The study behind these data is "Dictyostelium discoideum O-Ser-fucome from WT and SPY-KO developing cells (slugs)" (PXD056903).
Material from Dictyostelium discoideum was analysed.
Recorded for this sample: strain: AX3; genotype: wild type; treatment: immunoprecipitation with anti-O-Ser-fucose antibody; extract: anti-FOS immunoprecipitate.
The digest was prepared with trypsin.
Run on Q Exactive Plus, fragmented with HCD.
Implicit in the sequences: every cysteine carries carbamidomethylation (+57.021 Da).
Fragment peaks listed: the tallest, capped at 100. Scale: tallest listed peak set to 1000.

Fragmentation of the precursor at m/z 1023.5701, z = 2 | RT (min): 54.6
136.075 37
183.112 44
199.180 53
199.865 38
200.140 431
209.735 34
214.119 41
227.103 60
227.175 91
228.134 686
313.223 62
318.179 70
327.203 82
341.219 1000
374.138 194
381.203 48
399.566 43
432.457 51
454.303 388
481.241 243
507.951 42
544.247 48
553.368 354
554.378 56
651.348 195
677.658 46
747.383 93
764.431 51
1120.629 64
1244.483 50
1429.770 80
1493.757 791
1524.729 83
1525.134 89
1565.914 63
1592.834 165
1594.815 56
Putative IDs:
#1 NILIVPEM[Oxidation]IGSVIGIYNGK, 99%
Formula: C93H156N22O27S
Monoisotopic mass: 2045.1231 Da
Error: +1.2 ppm
Intensity explained: 87%
Cleavages seen: 9 of 18
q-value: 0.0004
Species: Dictyostelium discoideum
Observed mass: 2045.126 Da
Order not fixed by the main ion series: N1-I2, P6-M8, I9-V12, G14-I15, N17-K19
Fragment annotation: 136.075 -> Imm-Y | 199.180 -> int(IL-CO) | 200.140 -> a2 | 227.103 -> int(PE) | 227.175 -> int(IL) | 228.134 -> b2 | 313.223 -> a3 | 318.179 -> y3 | 341.219 -> b3 | 374.138 -> int(PEM[Oxidation]) | 454.303 -> b4 | 481.241 -> y4 | 544.247 -> int(PEM[Oxidation]IG) | 553.368 -> b5 | 651.348 -> y6 | 747.383 -> y14++ | 764.431 -> y7 | 1120.629 -> y11 | 1429.770 -> y14-CH4SO | 1493.757 -> y14 | 1565.914 -> b15 | 1592.834 -> y15